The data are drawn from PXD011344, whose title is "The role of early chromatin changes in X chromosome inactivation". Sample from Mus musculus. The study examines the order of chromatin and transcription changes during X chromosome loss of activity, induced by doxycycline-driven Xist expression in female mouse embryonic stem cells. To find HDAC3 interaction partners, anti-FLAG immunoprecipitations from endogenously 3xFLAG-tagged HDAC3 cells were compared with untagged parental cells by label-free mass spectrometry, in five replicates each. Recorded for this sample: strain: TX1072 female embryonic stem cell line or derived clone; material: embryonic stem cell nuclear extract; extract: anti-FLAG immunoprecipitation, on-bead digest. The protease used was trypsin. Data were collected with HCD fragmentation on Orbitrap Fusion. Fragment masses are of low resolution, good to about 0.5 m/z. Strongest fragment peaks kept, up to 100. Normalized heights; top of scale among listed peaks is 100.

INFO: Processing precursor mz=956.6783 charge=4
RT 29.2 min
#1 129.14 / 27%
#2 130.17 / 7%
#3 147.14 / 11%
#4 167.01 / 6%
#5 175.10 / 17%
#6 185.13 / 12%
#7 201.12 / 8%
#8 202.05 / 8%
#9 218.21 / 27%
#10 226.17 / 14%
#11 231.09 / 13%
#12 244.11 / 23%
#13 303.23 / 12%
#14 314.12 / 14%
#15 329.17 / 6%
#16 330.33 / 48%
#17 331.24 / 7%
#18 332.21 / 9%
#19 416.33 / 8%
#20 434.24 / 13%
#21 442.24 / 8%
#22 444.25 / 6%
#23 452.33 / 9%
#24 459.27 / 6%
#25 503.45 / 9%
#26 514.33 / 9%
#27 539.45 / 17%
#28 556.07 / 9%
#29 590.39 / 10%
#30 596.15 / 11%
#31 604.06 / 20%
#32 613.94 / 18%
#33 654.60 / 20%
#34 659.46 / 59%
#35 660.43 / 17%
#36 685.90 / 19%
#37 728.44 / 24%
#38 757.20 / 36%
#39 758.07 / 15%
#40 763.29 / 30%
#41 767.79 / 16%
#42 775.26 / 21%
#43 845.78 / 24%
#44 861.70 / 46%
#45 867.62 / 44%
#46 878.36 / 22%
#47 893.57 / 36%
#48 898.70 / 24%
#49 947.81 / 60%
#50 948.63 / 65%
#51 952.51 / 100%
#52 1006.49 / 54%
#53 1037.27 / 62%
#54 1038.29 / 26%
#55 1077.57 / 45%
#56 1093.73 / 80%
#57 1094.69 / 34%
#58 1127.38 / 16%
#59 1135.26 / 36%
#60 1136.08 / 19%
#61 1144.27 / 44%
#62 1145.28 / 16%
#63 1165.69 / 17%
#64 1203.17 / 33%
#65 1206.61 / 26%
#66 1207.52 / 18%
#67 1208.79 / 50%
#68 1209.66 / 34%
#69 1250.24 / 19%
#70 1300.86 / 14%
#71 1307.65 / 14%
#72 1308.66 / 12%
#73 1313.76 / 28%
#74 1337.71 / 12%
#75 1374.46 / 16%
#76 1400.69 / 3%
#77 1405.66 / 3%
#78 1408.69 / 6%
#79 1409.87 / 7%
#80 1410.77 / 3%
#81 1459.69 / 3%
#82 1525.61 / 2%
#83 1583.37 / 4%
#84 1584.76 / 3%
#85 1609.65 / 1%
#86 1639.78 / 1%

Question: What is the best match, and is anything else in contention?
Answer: SNEDNAKELENRPQENTCITETTEACEDPKSEAK
Confidence in the match: very strong, 99%

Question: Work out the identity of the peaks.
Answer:
- y1 +K, 147.14
- y2 +A, 218.21
- y4 +SE, 434.24
- y6 +PK, 659.46
- y6++, 330.33
- y8++ +ED, 452.33
- y9 +C, 1006.49
- y10 +A, 1077.57
- y10++, 539.45
- y11 +E, 1206.61
- y11++, 604.06
- y12 +T, 1307.65
- y12++, 654.60
- y13 +T, 1408.69
- b2 +SN, 202.05
- b12, 1400.69
- b18++, 1037.27
- b19++ +I, 1093.73
- b20++ +T, 1144.27
- b20+++, 763.29
- b21++ +E, 1208.79
- b24++ +TTE, 1374.46
- b25++ +A, 1409.87
- b28++ +CED, 1583.37
- b32+++, 1203.17
- y1-H2O, 129.14
- y2-NH3, 201.12
- y3-H2O, 329.17
- y4-H2O, 416.33
- y26-H2O++, 1459.69
- b2-NH3, 185.13
- b3-NH3, 314.12
- b20-H2O++, 1135.26
- b22-H2O++, 1250.24
- b23-H2O++, 1300.86
- a3, 303.23
- prec-H2O++++, 952.51
- y6 13C, 660.43
- y11 13C, 1207.52
- y12 13C, 1308.66

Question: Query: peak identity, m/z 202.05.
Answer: mz=202.05; ion=b2; description=the first 2 residues (SN), charge 1+

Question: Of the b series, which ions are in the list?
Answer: b2, b12, b18, b19, b20, b21, b24, b25, b28 and b32.

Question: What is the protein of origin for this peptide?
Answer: DnaJ homolog subfamily C member 21 (Dnajc21, E9Q8D0), residues 419 to 452.

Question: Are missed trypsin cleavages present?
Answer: 2, located after K7 and K30.